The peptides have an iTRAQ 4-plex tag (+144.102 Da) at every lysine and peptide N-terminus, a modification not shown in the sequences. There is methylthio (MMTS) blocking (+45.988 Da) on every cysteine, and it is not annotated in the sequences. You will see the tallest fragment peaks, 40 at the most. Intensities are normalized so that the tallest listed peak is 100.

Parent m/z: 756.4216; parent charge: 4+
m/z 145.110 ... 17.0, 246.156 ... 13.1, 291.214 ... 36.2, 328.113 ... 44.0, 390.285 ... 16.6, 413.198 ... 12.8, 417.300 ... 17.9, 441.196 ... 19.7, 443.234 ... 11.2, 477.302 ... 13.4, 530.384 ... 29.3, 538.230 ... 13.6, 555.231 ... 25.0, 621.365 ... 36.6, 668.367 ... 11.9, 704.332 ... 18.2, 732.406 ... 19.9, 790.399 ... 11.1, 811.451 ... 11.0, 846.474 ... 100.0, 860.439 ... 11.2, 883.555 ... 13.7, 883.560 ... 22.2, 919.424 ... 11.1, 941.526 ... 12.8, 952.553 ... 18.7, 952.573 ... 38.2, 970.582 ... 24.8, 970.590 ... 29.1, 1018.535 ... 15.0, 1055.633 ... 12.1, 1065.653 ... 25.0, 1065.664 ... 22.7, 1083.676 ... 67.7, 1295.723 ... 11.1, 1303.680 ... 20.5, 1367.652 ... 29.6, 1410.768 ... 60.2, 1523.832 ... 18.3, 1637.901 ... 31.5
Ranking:
* KIPAGQSLPDDINVVIEVPQGSSVK 90%
Molecular formula: C126[13C]9H228N33[15N]3O41; Calculated monoisotopic mass: 3021.7076 Da; Error: -16.6 ppm; Matched intensity: 69%; Cleavages seen: 12 of 24; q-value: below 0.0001; Source protein: Inorganic pyrophosphatase (ppa, B7J515); Location: 5-29; Neutral mass: 3021.657 Da; Order not shown by the fragments: P3-Q6, P9-D11, V14-V18, P19-Q20, G21-S23
Explained peaks: [(145.11, "whole tag"), (291.21, "y1"), (328.11, "int. PDD"), (390.29, "y2"), (413.20, "int. SLPD"), (417.30, "b1"), (441.20, "int. LPDD"), (530.38, "b2"), (621.37, "y5"), (732.41, "y6-NH3"), (846.47, "y7"), (883.56, "b6"), (952.57, "b7-H2O"), (970.59, "b7"), (1018.54, "y18-NH3²⁺"), (1065.66, "b8-H2O"), (1083.68, "b8"), (1303.68, "y24²⁺"), (1410.77, "b11"), (1523.83, "b12"), (1637.90, "b13")]

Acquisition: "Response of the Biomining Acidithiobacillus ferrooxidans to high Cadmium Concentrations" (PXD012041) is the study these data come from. Source organism: Acidithiobacillus ferrooxidans ATCC 53993. Sample conditions: strain: ATCC 53993; material: cells; itraq mix: control (114), adapted to 100 mM CdSO4 (115), 60 min shock in 75 mM CdSO4 (116). Proteins were proteolysed with trypsin. The measurements were made on TripleTOF 5600.